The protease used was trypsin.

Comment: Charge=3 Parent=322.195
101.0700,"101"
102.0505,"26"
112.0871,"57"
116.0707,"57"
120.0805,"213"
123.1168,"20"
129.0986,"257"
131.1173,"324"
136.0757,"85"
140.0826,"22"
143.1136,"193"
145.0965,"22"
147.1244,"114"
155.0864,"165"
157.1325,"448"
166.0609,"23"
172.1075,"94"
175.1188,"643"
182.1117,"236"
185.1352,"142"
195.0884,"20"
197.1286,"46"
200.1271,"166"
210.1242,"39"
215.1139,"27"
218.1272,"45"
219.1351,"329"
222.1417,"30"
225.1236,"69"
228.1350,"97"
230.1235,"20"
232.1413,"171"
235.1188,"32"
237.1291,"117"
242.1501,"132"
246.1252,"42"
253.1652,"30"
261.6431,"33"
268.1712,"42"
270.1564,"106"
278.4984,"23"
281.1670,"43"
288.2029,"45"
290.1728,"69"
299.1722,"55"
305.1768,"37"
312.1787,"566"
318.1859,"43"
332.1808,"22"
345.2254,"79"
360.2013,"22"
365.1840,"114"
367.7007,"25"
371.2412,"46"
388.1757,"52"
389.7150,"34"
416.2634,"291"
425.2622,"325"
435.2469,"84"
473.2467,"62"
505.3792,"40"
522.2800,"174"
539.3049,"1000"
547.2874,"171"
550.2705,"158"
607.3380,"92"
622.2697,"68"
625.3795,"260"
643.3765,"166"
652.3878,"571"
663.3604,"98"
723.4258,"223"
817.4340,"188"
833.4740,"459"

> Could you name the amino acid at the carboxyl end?
R (arginine).

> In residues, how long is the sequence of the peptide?
Residues: 8.

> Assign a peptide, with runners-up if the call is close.
LQALNIHR, very high, 99%

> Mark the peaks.
imm. Q 101.07 | imm. R-NH3 112.09 | y1 175.12 | b2-NH3 225.12 | b2 242.15 | y4-NH3 2+ 261.64 | y4 2+ 270.16 | int(ALN) 299.17 | y2 312.18 | y5-NH3 2+ 318.19 | y3 425.26 | y4-NH3 522.28 | y4 539.30 | y5 652.39 | y6 723.43